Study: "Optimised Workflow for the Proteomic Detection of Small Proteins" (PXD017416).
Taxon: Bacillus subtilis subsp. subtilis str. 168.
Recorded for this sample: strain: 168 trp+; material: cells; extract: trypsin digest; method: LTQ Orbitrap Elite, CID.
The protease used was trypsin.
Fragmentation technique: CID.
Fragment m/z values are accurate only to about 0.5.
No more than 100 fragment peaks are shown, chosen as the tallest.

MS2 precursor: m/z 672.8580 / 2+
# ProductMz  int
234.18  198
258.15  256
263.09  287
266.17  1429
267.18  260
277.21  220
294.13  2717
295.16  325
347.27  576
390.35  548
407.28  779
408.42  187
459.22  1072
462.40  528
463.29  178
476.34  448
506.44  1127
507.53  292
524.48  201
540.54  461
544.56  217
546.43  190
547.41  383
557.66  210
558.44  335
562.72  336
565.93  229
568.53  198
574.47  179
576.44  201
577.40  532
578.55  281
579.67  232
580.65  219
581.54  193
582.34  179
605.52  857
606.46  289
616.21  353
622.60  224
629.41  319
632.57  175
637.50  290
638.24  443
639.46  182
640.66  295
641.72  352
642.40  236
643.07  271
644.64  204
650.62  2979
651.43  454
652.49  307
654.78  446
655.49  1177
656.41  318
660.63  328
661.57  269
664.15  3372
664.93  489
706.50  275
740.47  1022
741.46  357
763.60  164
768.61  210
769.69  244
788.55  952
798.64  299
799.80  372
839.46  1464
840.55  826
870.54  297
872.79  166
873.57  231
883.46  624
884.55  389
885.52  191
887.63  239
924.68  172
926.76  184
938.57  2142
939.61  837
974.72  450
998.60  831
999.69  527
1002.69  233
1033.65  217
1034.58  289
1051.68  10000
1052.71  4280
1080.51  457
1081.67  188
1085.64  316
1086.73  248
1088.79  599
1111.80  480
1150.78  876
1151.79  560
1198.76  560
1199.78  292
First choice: (+57.02)-HVLVVYDDLSK
Confidence: 0.55
Runners-up: H(+57.02)VLVVYDDLSK (0.30)
Protein: ATP synthase subunit alpha (atpA, P37808)
Organism: Bacillus subtilis
Neutral mass: 1343.701 Da
Fragment assignments (first sequence):
347.27: y3
462.40: y4
740.47: y6
839.46: y7
938.57: y8
1051.68: y9
1150.78: y10
294.13: b2
407.28: b3
506.44: b4
605.52: b5
768.61: b6
883.46: b7
998.60: b8
1111.80: b9
1198.76: b10
1033.65: y9-H2O
266.17: a2
664.15: precursor-H2O++
408.42: b3 iso1
463.29: y4 iso1
507.53: b4 iso1
606.46: b5 iso1
741.46: y6 iso1
840.55: y7 iso1
884.55: b7 iso1
939.61: y8 iso1
999.69: b8 iso1
1052.71: y9 iso1
1151.79: y10 iso1
1199.78: b10 iso1